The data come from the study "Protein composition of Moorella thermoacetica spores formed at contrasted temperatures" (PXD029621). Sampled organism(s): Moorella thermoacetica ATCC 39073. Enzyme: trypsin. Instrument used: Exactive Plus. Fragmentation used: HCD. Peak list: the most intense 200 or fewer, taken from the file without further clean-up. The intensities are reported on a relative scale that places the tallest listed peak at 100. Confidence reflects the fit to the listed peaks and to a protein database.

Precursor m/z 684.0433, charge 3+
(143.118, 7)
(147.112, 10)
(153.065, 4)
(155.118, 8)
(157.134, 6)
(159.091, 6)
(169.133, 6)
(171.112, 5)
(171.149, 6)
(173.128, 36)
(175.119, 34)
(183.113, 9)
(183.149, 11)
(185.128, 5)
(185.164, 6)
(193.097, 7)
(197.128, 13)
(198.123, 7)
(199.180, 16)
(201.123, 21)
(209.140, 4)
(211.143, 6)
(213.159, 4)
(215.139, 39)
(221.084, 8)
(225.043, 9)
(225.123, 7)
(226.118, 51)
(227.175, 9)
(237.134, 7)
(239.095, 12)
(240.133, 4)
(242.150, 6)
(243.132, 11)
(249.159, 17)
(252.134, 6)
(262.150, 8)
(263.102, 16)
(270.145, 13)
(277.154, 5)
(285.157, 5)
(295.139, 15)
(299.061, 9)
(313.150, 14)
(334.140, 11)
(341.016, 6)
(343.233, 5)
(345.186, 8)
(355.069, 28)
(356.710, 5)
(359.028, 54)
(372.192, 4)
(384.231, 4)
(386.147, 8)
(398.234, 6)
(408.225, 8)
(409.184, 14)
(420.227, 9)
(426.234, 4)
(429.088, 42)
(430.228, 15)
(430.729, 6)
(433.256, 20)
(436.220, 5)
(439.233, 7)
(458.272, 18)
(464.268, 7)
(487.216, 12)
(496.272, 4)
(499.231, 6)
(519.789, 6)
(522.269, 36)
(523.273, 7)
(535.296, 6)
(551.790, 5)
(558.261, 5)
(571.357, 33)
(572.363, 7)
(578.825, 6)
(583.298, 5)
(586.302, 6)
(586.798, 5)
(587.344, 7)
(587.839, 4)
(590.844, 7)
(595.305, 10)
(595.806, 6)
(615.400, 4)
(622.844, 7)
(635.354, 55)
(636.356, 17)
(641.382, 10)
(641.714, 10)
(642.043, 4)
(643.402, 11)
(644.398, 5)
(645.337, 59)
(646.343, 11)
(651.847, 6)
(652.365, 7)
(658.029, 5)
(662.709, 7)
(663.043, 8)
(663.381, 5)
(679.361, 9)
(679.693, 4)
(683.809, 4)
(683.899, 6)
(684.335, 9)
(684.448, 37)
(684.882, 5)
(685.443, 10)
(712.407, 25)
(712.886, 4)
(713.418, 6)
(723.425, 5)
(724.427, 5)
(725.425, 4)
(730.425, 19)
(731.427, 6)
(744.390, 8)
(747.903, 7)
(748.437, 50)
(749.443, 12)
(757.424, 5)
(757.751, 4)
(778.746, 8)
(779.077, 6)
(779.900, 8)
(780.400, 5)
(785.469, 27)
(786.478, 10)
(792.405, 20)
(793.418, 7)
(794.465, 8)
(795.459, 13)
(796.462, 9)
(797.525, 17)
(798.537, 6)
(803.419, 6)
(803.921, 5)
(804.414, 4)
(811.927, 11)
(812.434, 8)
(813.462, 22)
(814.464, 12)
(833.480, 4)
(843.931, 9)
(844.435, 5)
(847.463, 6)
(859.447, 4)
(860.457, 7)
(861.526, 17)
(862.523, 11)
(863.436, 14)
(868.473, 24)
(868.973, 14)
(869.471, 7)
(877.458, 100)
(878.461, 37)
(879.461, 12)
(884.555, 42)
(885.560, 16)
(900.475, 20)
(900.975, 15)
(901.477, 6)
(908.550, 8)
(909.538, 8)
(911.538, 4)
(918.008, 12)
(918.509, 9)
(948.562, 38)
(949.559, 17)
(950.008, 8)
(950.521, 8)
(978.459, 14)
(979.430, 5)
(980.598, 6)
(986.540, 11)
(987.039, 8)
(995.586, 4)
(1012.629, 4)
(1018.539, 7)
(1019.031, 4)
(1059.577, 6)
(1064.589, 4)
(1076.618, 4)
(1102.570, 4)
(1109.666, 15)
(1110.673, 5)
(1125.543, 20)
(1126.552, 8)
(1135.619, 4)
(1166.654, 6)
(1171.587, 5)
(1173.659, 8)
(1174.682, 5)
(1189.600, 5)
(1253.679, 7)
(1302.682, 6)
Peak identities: y1 at 175.119, a2 at 249.159, y2 at 262.150, b2 at 277.154, internal PQS-H2O at 295.139, internal PQS at 313.150, y3-CH4SO at 345.186, b6-H2O++ at 356.710, y3 at 409.184, internal PQSL at 426.234, b7-H2O++ at 430.228, b7-H2O++ M+1 at 430.729, b3 at 433.256, b7++ at 439.233, y4-CH4SO at 458.272, y4 at 522.269, y4 M+1 at 523.273, b9++ at 551.790, y5-CH4SO at 571.357, y5-CH4SO M+1 at 572.363, y10-NH3++ at 578.825, b10-H2O++ at 586.302, b10++ at 595.305, b10++ M+1 at 595.806, y5 at 635.354, y5 M+1 at 636.356, b11++ at 651.847, prec-CH4SO+++ at 662.709, prec-CH4SO+++ M+1 at 663.043, prec-CH4SO+++ M+2 at 663.381, b6-H2O at 712.407, b6 at 730.425, b6 M+1 at 731.427, y6 at 748.437, y6 M+1 at 749.443, y7-CH4SO at 797.525, b7-CH4SO at 813.462, b7-CH4SO M+1 at 814.464, b7-H2O at 859.447, y7 at 861.526, y7 M+1 at 862.523, b7 at 877.458, b7 M+1 at 878.461, b7 M+2 at 879.461, y8-CH4SO at 884.555, y8-CH4SO M+1 at 885.560, y8 at 948.562, y8 M+1 at 949.559, y9-NH3 at 1059.577, y9 at 1076.618, b9 at 1102.570, y10-CH4SO at 1109.666, y10-CH4SO M+1 at 1110.673, b10-H2O at 1171.587, y10 at 1173.659, b10 at 1189.600, b11 at 1302.682
ID: YIRPLSM[Oxidation]PQSLILLM[Oxidation]SR (0.99)
Modified residues: oxidation on M7 and oxidation on M15; Molecular formula: C91H156N24O25S2; Theoretical neutral mass: 2049.1115 Da; Precursor error: -1.7 ppm; Backbone bonds with an ion: 13 of 16; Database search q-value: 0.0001; Species: Moorella thermoacetica; Measured neutral mass: 2049.108 Da; Order taken from the database: Y1-I2, P4-S6